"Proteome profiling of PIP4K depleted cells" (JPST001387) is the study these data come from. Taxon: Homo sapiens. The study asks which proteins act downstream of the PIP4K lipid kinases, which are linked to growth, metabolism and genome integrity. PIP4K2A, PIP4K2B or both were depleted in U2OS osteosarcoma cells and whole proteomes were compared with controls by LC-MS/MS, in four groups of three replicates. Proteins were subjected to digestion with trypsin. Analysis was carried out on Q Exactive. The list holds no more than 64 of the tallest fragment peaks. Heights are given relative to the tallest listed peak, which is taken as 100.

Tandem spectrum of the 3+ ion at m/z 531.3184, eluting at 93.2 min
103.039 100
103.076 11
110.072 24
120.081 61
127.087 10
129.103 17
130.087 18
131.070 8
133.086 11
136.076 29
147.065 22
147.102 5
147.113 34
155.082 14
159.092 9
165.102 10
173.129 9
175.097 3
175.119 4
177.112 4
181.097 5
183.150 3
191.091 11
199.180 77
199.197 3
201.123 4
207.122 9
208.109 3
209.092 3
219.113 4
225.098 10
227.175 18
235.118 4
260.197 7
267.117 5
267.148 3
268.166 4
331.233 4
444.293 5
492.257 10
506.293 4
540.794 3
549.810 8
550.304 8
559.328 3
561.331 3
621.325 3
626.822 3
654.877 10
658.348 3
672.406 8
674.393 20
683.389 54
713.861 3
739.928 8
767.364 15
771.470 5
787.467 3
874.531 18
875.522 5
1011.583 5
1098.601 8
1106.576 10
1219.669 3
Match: LIGPLSHSILTEAIK (0.99)
Mass error: -0.7 ppm
Bonds covered: 10 of 14
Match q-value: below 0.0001
Taxon: Homo sapiens
Residues whose order the peaks leave open: P4-L5, S8-L10, T11-E12
Fragment ions: 147.11 is y1, 260.20 is y2, 331.23 is y3, 561.33 is y5, 874.53 is y8, 1011.58 is y9, 506.29 is y9^2+, 1098.60 is y10, 549.81 is y10^2+, 654.88 is y12^2+, 683.39 is y13^2+, 739.93 is y14^2+, 227.18 is b2, 129.10 is y1-H2O, 130.09 is y1-NH3, 674.39 is y13-H2O^2+, 199.18 is a2, 268.17 is int IGP, 110.07 is imm(H)